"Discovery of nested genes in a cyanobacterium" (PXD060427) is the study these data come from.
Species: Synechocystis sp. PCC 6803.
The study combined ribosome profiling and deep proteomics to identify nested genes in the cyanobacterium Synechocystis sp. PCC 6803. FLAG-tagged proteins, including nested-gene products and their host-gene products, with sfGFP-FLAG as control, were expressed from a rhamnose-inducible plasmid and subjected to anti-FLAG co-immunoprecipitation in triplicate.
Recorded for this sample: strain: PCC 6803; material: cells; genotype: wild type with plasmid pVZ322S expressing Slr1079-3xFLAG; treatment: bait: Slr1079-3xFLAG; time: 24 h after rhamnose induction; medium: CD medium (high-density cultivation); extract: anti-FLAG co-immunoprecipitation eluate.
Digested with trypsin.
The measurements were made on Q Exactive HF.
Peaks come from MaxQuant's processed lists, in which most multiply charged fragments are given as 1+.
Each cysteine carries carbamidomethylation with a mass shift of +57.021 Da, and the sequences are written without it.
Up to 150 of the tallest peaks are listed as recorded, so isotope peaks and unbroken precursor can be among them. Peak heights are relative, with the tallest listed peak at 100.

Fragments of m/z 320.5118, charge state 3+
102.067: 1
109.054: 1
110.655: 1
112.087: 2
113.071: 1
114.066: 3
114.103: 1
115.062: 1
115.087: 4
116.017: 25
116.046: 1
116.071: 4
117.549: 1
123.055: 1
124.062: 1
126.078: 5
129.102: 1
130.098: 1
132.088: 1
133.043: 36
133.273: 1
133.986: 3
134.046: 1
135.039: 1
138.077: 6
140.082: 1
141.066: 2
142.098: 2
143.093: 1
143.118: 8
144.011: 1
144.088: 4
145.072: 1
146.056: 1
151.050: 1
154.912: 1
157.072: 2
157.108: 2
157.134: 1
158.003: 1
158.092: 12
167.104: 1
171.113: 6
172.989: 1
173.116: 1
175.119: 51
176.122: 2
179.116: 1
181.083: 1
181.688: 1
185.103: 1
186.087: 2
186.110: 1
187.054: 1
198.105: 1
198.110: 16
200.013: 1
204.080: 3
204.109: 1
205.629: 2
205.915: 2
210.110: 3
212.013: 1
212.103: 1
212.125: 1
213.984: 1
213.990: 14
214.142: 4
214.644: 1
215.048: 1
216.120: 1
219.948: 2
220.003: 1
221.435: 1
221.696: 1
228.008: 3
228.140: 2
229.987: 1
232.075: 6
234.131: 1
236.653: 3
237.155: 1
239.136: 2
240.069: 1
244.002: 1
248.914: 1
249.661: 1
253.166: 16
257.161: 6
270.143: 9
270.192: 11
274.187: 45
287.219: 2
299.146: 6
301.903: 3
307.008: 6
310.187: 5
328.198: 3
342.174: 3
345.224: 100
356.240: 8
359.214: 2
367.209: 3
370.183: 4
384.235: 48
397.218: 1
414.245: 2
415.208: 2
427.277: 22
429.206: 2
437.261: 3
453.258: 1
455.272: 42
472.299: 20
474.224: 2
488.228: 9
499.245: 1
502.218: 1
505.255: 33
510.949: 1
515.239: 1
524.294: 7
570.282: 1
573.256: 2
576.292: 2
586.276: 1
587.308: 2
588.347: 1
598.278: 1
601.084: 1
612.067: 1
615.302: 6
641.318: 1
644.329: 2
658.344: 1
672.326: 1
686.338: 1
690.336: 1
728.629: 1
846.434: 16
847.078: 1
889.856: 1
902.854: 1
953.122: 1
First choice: IRNACAVR [0.99]
Chemical formula: C38H70N16O11S; Monoisotopic mass: 958.5131 Da; Precursor mass error: +0.5 ppm; Intensity explained: 68%; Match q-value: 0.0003; Source protein: Small ribosomal subunit protein uS8 (rpsH, P73307); Protein's organism: Synechocystis sp.; Observed mass: 958.514 Da
Peaks accounted for: 112.087 imm(R-NH3), 133.043 imm(C(cam)), 134.046 imm(C(cam)) iso1, 143.118 int AV-CO, 157.108 y1-H2O, 158.092 y1-NH3, 171.113 int AV, 173.116 y3++, 175.119 y1, 176.122 y1 iso1, 186.087 int NA, 204.080 int AC-CO, 228.140 b4++, 232.075 int AC, 253.166 b2-NH3, 257.161 y2-NH3, 270.192 b2, 274.187 y2, 328.198 y3-NH3, 345.224 y3, 356.240 a3, 367.209 b3-NH3, 384.235 b3, 415.208 y7-NH3++, 427.277 a4, 437.261 b4-H2O, 455.272 b4, 488.228 y4-NH3, 502.218 int RNAC, 505.255 y4, 576.292 y5, 587.308 a5, 598.278 b5-NH3, 615.302 b5, 658.344 a6, 686.338 b6, 690.336 y6, 846.434 y7